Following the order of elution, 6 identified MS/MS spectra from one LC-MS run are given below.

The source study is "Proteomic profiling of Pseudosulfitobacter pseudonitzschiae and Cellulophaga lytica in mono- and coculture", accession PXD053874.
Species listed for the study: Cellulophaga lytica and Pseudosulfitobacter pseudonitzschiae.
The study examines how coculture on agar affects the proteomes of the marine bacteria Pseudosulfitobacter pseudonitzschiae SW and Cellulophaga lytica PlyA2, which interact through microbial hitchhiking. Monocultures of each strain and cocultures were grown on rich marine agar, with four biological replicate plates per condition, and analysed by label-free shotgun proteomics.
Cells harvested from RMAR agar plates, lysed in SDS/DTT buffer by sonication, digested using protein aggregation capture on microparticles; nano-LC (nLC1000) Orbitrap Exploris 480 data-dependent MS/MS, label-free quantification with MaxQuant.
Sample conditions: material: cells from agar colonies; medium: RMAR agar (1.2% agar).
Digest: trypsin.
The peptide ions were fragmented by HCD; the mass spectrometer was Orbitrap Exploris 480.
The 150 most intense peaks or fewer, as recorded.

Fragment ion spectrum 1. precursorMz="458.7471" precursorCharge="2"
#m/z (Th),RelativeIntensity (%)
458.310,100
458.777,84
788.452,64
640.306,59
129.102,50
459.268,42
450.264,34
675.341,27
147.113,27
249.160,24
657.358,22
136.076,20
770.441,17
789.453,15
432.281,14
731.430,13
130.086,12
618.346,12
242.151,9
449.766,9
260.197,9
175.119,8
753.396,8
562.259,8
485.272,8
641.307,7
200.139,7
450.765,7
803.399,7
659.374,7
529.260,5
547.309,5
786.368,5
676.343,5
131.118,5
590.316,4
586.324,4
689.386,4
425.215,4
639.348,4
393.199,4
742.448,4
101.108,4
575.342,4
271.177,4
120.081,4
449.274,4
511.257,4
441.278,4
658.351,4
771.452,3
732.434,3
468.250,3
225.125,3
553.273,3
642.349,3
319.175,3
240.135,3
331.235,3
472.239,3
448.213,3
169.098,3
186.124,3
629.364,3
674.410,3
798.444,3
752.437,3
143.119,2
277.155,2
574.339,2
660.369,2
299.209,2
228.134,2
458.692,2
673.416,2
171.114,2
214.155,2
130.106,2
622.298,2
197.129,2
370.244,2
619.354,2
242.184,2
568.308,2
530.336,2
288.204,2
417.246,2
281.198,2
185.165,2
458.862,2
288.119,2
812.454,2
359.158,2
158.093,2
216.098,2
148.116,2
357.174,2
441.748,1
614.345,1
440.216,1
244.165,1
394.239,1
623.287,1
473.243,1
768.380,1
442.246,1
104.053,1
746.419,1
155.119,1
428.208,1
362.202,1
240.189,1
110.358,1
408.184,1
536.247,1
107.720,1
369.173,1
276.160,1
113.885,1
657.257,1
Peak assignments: 158.093 y1-NH3, 175.119 y1, 214.155 a2, 216.098 y4-NH3²⁺, 225.125 b2-NH3, 242.151 b2, 319.175 y3, 393.199 y7-H2O²⁺, 448.213 y4, 562.259 y5, 675.341 y6, 676.343 y6 M+1, 786.368 y7-NH3, 803.399 y7
Assignment: IQLNEGSR (90%)
Mods: none; Chemical formula: C37H65N13O14; Monoisotopic mass: 915.4774 Da; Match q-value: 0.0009; Source protein: Chemotaxis methyl-accepting receptor HlyB-like 4HB MCP domain-containing protein (Celly_0932, F0RDL5); Observed mass: 915.480 Da; Stretches of unproven order: G6-S7
Looks chimeric with: KGLADTALK, charge 2, m/z 458.78; its peaks: 147.113 y1, 186.124 b2, 260.197 y2, 299.209 b3, 331.235 y3, 370.244 b4, 432.281 y4, 485.272 b5, 547.309 y5, 586.324 b6, 618.346 y6, 657.358 b7, 731.430 y7, 770.441 b8, 788.452 y8

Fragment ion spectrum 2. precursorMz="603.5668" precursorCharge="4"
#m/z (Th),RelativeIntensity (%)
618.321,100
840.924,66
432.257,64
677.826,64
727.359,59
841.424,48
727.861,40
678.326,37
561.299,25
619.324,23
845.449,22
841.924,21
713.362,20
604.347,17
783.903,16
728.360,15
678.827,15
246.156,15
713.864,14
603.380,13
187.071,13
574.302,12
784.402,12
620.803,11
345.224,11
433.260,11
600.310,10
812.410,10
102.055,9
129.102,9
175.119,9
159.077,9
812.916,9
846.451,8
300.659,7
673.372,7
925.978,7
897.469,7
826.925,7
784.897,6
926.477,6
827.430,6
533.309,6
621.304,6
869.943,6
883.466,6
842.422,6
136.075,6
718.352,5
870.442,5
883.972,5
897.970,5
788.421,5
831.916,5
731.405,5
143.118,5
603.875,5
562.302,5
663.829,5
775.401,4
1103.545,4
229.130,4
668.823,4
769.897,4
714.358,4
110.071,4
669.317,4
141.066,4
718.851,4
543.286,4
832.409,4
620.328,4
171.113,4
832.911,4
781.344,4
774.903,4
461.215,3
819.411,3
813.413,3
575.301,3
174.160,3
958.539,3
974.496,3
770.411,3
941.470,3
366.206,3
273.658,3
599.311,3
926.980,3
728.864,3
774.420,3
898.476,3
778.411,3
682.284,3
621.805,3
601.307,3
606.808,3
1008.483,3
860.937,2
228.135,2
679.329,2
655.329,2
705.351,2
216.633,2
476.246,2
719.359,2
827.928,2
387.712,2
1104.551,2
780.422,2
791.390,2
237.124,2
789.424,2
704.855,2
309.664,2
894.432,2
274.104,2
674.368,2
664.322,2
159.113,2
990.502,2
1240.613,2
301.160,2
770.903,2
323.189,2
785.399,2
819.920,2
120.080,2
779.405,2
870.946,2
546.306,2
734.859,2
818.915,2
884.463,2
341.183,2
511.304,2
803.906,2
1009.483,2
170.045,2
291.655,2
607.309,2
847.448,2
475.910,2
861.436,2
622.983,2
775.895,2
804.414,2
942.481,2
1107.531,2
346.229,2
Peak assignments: 102.055 immonium E, 110.071 immonium H, 141.066 internal-TG-H2O, 143.118 internal-LG-CO, 159.077 internal-TG, 171.113 internal-LG, 175.119 y1, 187.071 internal-GE, 216.633 y4²⁺, 228.135 internal-LGG, 229.130 y2-NH3, 246.156 y2, 274.104 internal-GES, 300.659 y6-H2O²⁺, 301.160 y6-H2O²⁺ M+1, 309.664 y6²⁺, 345.224 y3, 346.229 y3 M+1, 366.206 y7²⁺, 387.712 b7²⁺, 432.257 y4, 433.260 y4 M+1, 461.215 b4, 543.286 y5-H2O, 546.306 a5, 561.299 y5, 562.302 y5 M+1, 574.302 b5, 575.301 b5 M+1, 599.311 precursor-NH3⁴⁺, 600.310 y6-H2O, 601.307 y6-H2O M+1, 618.321 y6, 619.324 y6 M+1, 620.328 y6 M+2, 620.803 b11²⁺, 621.304 b11²⁺ M+1, 621.805 b11²⁺ M+2, 668.823 b12-H2O²⁺, 669.317 b12-NH3²⁺, 673.372 b6, 677.826 b12²⁺, 678.326 b12²⁺ M+1, 678.827 b12²⁺ M+2, 679.329 b12²⁺ M+3, 718.352 b13-H2O²⁺, 718.851 b13-H2O²⁺ M+1, 719.359 b13-H2O²⁺ M+2, 727.359 b13²⁺, 727.861 b13²⁺ M+1, 728.360 b13²⁺ M+2, 728.864 b13²⁺ M+3, 731.405 y7, 770.411 y8-H2O, 774.420 b7, 774.903 b14-H2O²⁺, 775.401 b14-H2O²⁺ M+1, 783.903 b14²⁺, 784.402 b14²⁺ M+1, 784.897 b14²⁺ M+2, 785.399 b14²⁺ M+3, 788.421 y8, 789.424 y8 M+1, 803.906 b15-NH3²⁺, 804.414 precursor³⁺, 812.410 b15²⁺, 812.916 b15²⁺ M+1, 813.413 b15²⁺ M+2, 819.411 y16²⁺, 819.920 y16²⁺ M+1, 831.916 b16-H2O²⁺, 840.924 b16²⁺, 841.424 b16²⁺ M+1, 841.924 b16²⁺ M+2, 842.422 b16²⁺ M+3, 845.449 b8, 846.451 b8 M+1, 847.448 b8 M+2, 860.937 y17-H2O²⁺, 861.436 y17-H2O²⁺ M+1, 869.943 y17²⁺, 870.442 y17²⁺ M+1, 870.946 y17²⁺ M+2, 897.469 b17²⁺, 897.970 b17²⁺ M+1, 898.476 b17²⁺ M+2, 925.978 b18²⁺, 926.477 b18²⁺ M+1, 926.980 b18²⁺ M+2, 958.539 y10, 974.496 b9, 990.502 b19²⁺, 1103.545 b10, 1104.551 b10 M+1, 1240.613 b11
Assignment: KTGC[+71.0371]IVTAEEHNVLGGLGESVAR (90%)
Source protein: 1-deoxy-D-xylulose-5-phosphate synthase (Celly_0399, F0RIA8); Observed mass: 2410.238 Da

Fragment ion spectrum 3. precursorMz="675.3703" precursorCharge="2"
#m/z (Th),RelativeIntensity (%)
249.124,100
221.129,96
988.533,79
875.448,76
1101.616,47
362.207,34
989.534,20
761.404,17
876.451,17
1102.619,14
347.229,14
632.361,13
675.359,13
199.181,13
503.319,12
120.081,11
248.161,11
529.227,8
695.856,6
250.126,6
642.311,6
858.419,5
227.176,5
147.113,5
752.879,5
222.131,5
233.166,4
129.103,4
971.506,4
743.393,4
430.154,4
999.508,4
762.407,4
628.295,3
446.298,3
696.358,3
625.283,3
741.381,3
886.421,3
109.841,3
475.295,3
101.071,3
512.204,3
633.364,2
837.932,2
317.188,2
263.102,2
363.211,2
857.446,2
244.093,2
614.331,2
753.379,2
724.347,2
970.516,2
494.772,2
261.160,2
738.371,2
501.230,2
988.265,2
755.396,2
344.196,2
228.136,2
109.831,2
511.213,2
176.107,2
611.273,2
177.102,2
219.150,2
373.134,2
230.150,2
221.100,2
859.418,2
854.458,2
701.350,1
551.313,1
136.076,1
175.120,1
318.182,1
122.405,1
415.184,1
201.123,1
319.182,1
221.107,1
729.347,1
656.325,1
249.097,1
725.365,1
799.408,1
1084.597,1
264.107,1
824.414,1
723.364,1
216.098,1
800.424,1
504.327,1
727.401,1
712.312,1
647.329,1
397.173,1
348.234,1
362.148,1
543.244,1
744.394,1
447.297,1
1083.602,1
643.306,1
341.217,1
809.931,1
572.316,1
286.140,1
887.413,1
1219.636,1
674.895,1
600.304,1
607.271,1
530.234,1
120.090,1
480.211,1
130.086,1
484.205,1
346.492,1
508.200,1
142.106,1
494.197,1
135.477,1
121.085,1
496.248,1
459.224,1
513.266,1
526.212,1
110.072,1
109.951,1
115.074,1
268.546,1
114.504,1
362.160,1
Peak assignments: 120.081 immonium F, 121.085 immonium F M+1, 129.103 y1-H2O, 130.086 y1-NH3, 147.113 y1, 199.181 internal-II-CO, 201.123 internal-VT, 216.098 internal-NE-CO, 221.129 a2, 222.131 a2 M+1, 227.176 internal-II, 228.136 internal-IN, 230.150 y2-H2O, 233.166 internal-FI-CO, 244.093 internal-NE, 248.161 y2, 249.124 b2, 250.126 b2 M+1, 261.160 internal-FI, 286.140 internal-EGV, 341.217 internal-IIN, 344.196 b3-H2O, 347.229 y3, 348.234 y3 M+1, 362.207 b3, 363.211 b3 M+1, 373.134 internal-NEE, 415.184 internal-EEGV, 430.154 internal-NEEG, 446.298 y4, 447.297 a4, 475.295 b4, 494.772 y9²⁺, 503.319 y5, 504.327 y5 M+1, 551.313 y10²⁺, 632.361 y6, 633.364 y6 M+1, 701.350 b6-NH3, 743.393 y7-H2O, 744.394 y7-H2O M+1, 761.404 y7, 762.407 y7 M+1, 858.419 y8-NH3, 859.418 y8-NH3 M+1, 875.448 y8, 876.451 y8 M+1, 887.413 b8-NH3, 970.516 y9-H2O, 971.506 y9-NH3, 988.533 y9, 989.534 y9 M+1, 1083.602 y10-H2O, 1084.597 y10-NH3, 1101.616 y10, 1102.619 y10 M+1
Assignment: TFIINEEGVVTK (99%)
Mods: none; Chemical formula: C61H100N14O20; Monoisotopic mass: 1348.7238 Da; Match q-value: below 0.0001; Source protein: thioredoxin-dependent peroxiredoxin (Celly_2734, F0RAI8); Observed mass: 1348.726 Da; Stretches of unproven order: T1-F2

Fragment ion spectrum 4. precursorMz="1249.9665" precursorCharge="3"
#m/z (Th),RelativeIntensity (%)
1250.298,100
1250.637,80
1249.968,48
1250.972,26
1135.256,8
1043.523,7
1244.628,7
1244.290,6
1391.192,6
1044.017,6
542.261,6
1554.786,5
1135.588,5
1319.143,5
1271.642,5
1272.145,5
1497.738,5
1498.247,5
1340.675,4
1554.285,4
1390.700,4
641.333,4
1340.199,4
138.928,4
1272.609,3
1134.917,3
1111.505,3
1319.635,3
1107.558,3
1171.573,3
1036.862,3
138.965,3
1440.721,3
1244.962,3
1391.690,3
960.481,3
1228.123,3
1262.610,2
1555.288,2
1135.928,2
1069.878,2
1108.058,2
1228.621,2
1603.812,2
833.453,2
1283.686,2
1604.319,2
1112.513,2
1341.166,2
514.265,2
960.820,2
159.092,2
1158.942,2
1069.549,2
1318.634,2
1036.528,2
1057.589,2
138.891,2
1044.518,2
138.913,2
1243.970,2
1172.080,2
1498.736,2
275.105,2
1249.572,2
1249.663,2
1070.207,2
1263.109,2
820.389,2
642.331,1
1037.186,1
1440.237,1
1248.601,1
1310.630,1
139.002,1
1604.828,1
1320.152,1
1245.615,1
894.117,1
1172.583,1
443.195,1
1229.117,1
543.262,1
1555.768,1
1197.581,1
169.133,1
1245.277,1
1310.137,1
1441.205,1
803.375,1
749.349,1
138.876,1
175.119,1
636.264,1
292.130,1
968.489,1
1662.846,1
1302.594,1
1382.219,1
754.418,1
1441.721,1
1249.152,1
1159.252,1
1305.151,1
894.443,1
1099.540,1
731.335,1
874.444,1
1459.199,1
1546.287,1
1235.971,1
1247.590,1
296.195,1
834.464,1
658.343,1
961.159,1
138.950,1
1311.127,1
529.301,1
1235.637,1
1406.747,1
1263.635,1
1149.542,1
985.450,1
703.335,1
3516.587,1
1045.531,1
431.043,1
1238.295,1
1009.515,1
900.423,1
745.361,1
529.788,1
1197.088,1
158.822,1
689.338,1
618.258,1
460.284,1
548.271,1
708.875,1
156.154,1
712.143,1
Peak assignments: 175.119 y1, 275.105 b2, 443.195 b4, 460.284 y4, 514.265 y9-H2O²⁺, 542.261 b5, 543.262 b5 M+1, 641.333 b6, 642.331 b6 M+1, 658.343 y12²⁺, 708.875 y13²⁺, 754.418 b7, 833.453 y7, 834.464 y7 M+1, 1036.528 b19-NH3²⁺, 1043.523 y20²⁺, 1044.017 y20²⁺ M+1, 1044.518 y20²⁺ M+2, 1069.549 b10, 1107.558 y21²⁺, 1108.058 y21²⁺ M+1, 1134.917 y32³⁺, 1135.256 y32³⁺ M+1, 1135.588 y32³⁺ M+2, 1135.928 y32³⁺ M+3, 1171.573 y22²⁺, 1172.080 y22²⁺ M+1, 1172.583 y22²⁺ M+2, 1228.123 y23²⁺, 1228.621 y23²⁺ M+1, 1229.117 y23²⁺ M+2, 1243.970 precursor-H2O³⁺, 1244.290 precursor-NH3³⁺, 1244.628 precursor-NH3³⁺ M+1, 1244.962 precursor-NH3³⁺ M+2, 1249.968 precursor³⁺, 1250.298 precursor³⁺ M+1, 1250.637 precursor³⁺ M+2, 1250.972 precursor³⁺ M+3, 1262.610 y24-H2O²⁺, 1263.109 y24-H2O²⁺ M+1, 1271.642 y24²⁺, 1272.145 y24²⁺ M+1, 1390.700 y26²⁺, 1391.192 y26²⁺ M+1, 1391.690 y26²⁺ M+2, 1406.747 b13, 1440.237 y27²⁺, 1497.738 y28²⁺, 1498.247 y28²⁺ M+1, 1498.736 y28²⁺ M+2, 1554.285 y29²⁺, 1554.786 y29²⁺ M+1, 1555.288 y29²⁺ M+2, 1555.768 y15-NH3, 1603.812 y30²⁺, 1604.319 y30²⁺ M+1, 1604.828 y30²⁺ M+2, 1662.846 b15
Assignment: [Gln->pyro-Glu]-QYAPVVLDVTHSLQQPNQSSGVTGGRPDMIETIAR (99%)
Mods: cyclisation to pyroglutamate on the N-terminus; Chemical formula: C161H259N47O54S; Monoisotopic mass: 3746.8686 Da; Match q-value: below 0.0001; Source protein: 3-deoxy-8-phosphooctulonate synthase (Celly_2269, F0RG98); Observed mass: 3746.878 Da; Stretches of unproven order: Q1-Y2, P16-V22, G24-D28, M29-E31, T32-A34

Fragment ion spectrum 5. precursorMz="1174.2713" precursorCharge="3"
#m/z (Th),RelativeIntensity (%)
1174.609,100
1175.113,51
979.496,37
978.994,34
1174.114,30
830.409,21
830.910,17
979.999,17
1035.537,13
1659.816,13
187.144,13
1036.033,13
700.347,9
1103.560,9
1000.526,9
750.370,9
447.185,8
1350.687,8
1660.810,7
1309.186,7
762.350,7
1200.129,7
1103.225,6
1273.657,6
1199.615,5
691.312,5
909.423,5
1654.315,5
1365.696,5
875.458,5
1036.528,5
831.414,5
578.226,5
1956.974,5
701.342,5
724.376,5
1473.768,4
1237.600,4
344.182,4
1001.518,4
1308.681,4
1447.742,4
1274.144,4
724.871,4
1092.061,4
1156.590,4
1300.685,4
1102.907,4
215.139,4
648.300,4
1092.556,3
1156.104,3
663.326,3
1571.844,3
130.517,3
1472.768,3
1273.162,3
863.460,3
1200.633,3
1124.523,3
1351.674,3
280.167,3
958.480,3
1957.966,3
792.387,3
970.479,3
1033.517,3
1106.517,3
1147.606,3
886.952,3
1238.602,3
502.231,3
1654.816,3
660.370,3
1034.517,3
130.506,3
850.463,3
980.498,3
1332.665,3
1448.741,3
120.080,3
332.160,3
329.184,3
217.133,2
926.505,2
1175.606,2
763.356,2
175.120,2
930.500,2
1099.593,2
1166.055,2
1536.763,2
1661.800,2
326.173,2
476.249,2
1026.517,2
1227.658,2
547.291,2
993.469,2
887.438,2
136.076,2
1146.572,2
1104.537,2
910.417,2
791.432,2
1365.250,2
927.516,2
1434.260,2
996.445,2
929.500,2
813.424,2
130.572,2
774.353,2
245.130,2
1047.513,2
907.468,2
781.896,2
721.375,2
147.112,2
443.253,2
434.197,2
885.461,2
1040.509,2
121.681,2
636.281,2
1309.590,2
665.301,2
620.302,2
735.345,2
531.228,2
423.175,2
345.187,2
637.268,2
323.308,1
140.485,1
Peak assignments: 120.080 immonium F, 136.076 immonium Y, 175.120 y1, 187.144 a2, 215.139 b2, 217.133 internal-PF-CO, 245.130 internal-PF, 326.173 internal-IPD, 329.184 internal-SQI, 332.160 internal-PFS, 447.185 internal-PFSD, 476.249 internal-FSQI, 578.226 internal-PFSDM, 691.312 internal-PFSDML, 724.376 y13²⁺, 750.370 y7, 774.353 b7-H2O, 781.896 y14²⁺, 830.409 y15²⁺, 830.910 y15²⁺ M+1, 831.414 y15²⁺ M+2, 863.460 y8, 886.952 y16²⁺, 887.438 b8-H2O, 958.480 b9-H2O, 970.479 y18-NH3²⁺, 978.994 y18²⁺, 979.496 y18²⁺ M+1, 979.999 y18²⁺ M+2, 980.498 y18²⁺ M+3, 1000.526 y9, 1026.517 y19-H2O²⁺, 1035.537 y19²⁺, 1036.033 y19²⁺ M+1, 1036.528 y19²⁺ M+2, 1092.061 y20²⁺, 1092.556 y20²⁺ M+1, 1099.593 y10, 1147.606 y21-NH3²⁺, 1156.104 y21²⁺, 1199.615 y22²⁺, 1227.658 y11, 1273.162 y23²⁺, 1273.657 y23²⁺ M+1, 1308.681 y24²⁺, 1309.186 y24²⁺ M+1, 1447.742 y13, 1448.741 y13 M+1, 1659.816 y15, 1660.810 y15 M+1, 1661.800 y15 M+2, 1956.974 y18, 1957.966 y18 M+1
Assignment: TIPFSDMLAFSQILPSIPDGYQVHLSNSSTVR (99%)
Mods: none; Chemical formula: C158H246N40O49S; Monoisotopic mass: 3519.7708 Da; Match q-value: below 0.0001; Source protein: 2-succinyl-5-enolpyruvyl-6-hydroxy-3-cyclohexene-1-carboxylate synthase (menD, F0RAE0); Observed mass: 3519.792 Da; Stretches of unproven order: T1-I2, P3-L8, P15-S16, G20-Y21, S26-V31

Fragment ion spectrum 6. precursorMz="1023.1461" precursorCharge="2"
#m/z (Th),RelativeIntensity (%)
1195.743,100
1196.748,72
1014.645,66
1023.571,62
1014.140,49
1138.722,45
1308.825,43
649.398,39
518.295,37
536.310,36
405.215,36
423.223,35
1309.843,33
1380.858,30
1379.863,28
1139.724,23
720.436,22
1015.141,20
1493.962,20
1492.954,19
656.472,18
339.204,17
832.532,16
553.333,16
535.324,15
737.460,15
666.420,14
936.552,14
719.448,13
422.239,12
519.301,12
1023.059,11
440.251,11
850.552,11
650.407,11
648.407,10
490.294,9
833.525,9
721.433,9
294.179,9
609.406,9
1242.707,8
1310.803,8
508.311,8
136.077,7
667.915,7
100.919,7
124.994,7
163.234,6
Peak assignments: 339.204 b3, 422.239 b4-H2O, 423.223 b4-NH3, 440.251 b4, 535.324 b5-H2O, 536.310 b5-NH3, 553.333 b5, 648.407 b6-H2O, 649.398 b6-NH3, 650.407 b6-NH3 M+1, 656.472 y6, 666.420 b6, 719.448 b7-H2O, 720.436 b7-NH3, 721.433 b7-NH3 M+1, 737.460 b7, 832.532 b8-H2O, 1014.140 precursor-H2O²⁺, 1014.645 precursor-H2O²⁺ M+1, 1015.141 precursor-H2O²⁺ M+2, 1138.722 y11, 1139.724 y11 M+1, 1195.743 y12, 1196.748 y12 M+1, 1308.825 y13, 1379.863 y14, 1380.858 y14 M+1, 1492.954 y15, 1493.962 y15 M+1
Assignment: QPLTILAIGPATNVGLLLLK (90%)
Mods: none; Chemical formula: C96H169N23O25; Monoisotopic mass: 2044.2660 Da; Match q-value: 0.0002; Source protein: Inosine/uridine-preferring nucleoside hydrolase (Celly_1373, F0RHT6); Observed mass: 2044.278 Da; Stretches of unproven order: Q1-L3, P10-V14, G15-K20